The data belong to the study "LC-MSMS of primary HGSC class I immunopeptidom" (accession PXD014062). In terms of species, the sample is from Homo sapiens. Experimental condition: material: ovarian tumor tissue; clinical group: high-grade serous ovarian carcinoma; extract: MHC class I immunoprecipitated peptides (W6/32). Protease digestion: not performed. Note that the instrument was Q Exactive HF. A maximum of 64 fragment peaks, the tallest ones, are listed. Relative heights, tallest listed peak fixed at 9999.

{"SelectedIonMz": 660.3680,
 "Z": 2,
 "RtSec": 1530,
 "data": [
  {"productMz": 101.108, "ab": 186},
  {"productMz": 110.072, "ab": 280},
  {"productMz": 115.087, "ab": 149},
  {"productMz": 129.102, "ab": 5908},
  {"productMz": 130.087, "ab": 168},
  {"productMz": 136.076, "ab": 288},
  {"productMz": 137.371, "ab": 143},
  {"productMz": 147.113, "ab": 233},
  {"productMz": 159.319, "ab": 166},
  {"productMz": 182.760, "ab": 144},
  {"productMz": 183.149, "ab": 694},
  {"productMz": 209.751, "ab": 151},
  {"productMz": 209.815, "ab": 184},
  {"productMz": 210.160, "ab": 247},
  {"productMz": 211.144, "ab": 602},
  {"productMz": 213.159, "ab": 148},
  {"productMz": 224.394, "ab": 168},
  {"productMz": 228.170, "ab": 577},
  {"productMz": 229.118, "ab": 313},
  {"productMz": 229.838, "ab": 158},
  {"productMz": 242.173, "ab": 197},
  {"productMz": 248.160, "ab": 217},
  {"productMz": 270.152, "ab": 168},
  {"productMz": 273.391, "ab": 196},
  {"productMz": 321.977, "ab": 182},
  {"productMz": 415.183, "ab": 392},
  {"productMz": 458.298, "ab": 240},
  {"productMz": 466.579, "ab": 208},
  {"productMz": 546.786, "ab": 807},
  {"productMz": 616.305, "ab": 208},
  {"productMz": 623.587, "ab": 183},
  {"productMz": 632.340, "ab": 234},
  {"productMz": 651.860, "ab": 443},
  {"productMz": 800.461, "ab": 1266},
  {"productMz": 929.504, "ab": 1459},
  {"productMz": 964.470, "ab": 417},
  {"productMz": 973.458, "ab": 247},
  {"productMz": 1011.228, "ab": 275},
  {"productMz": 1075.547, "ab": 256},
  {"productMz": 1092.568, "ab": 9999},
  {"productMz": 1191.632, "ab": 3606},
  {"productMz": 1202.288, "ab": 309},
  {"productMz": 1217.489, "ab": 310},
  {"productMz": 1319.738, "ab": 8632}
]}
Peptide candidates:
1. KVYEGERPLTK (99%)
Elemental formula: C59H98N16O18 | Calculated mass: 1318.7245 Da | From protein: Endoplasmic reticulum chaperone BiP (HSPA5, P11021) | Location: 464-474 | Neutral mass: 1318.721 Da | Order taken from the database: G5-R7, P8-L9
Matched peaks: 1092.568 is y9 | 1319.738 is precursor | 129.102 is y1-H2O | 1191.632 is y10 | 929.504 is y8 | 800.461 is y7 | 546.786 is y9++ | 211.144 is b2-NH3 | 228.170 is b2 | 651.860 is precursor-NH3++ | 136.076 is imm. Y | 1075.547 is y9-NH3 | 210.160 is b2-H2O | 458.298 is y4 | 147.113 is y1 | 248.160 is y2 | 101.108 is a1 | 130.087 is y1-NH3